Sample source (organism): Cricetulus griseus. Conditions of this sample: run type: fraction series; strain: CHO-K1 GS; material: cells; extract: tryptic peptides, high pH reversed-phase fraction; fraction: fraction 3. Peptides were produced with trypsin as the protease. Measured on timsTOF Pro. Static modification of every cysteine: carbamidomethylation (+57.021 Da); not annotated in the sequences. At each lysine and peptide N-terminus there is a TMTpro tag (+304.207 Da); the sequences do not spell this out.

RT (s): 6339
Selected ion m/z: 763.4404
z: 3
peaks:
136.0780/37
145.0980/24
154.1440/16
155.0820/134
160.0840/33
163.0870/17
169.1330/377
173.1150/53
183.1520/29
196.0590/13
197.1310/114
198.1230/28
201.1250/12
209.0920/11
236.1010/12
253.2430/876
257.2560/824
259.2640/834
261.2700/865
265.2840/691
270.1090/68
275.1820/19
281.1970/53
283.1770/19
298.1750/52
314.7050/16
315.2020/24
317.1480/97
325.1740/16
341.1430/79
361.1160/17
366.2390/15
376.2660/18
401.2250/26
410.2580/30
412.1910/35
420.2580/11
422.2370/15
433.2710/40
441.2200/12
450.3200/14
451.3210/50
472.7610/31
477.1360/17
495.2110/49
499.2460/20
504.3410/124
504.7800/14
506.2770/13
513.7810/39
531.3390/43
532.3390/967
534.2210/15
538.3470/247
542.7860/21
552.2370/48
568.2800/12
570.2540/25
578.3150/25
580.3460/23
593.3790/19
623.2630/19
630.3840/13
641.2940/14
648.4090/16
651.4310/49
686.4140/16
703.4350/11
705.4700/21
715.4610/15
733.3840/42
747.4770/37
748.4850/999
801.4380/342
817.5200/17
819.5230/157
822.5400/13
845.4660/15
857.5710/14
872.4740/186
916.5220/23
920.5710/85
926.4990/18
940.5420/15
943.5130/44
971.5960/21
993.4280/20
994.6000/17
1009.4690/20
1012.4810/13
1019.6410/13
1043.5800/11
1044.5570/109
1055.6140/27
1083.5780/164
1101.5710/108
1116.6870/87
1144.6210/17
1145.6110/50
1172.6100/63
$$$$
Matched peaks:
  451.3210 y1 +K
  538.3470 y2 +S
  651.4310 y3 +L
  748.4850 y4 +P
  819.5230 y5 +A
  410.2580 y5++
  920.5710 y6 +T
  1019.6410 y7 +V
  1116.6870 y8 +P
  433.2710 b2 +AG
  532.3390 b3 +V
  686.4140 b5 +PG
  801.4380 b6 +D
  872.4740 b7 +A
  943.5130 b8 +A
  1044.5570 b9 +T
  1101.5710 b10 +G
  1172.6100 b11 +A
  1083.5780 b10-H2O
  504.3410 a3
  1144.6210 a11
  270.1090 internal PGD
  298.1750 internal PVT
  341.1430 internal PGDA
Candidate: AGVPGDAATGAPVTAPLSK
ID confidence: 99%
Modifications: only the fixed ones
Molecular formula: C89[13C]14H172N22[15N]4O31
Theoretical neutral mass: 2287.3033 Da
Precursor mass error: -1.7 ppm
Backbone bonds with an ion: 16 of 18
Organism: Cricetulus griseus
Observed mass: 2287.299 Da
Residues the ladder does not order: A1-G2, P4-G5